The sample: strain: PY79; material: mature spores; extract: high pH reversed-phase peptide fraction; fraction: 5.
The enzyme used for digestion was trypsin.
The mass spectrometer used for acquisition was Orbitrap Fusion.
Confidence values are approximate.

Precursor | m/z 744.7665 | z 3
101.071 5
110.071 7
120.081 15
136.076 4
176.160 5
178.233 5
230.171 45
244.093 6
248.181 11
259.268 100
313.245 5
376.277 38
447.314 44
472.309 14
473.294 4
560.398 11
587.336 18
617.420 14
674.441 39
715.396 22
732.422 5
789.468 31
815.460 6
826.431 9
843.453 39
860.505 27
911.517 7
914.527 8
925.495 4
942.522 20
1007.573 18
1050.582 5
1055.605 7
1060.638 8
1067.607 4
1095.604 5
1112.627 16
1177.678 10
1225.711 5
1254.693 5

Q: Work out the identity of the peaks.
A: 101.071 (imm. Q); 120.081 (imm. F); 230.171 (tag ion); 244.093 (internal DQ); 376.277 (y1); 447.314 (y2); 472.309 (b2); 473.294 (internal K(tmt)D); 560.398 (y3); 587.336 (b3); 617.420 (y4); 674.441 (y5); 715.396 (b4); 789.468 (y6); 815.460 (a5); 826.431 (b5-17); 843.453 (b5); 860.505 (y7); 914.527 (a6); 925.495 (b6-17); 942.522 (b6); 1007.573 (y8); 1055.605 (b7); 1095.604 (b8-17); 1112.627 (b8); 1177.678 (y10); 1225.711 (b9)

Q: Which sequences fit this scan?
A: NK(tmt)DQQVLGLFADGGLAK(tmt), 99%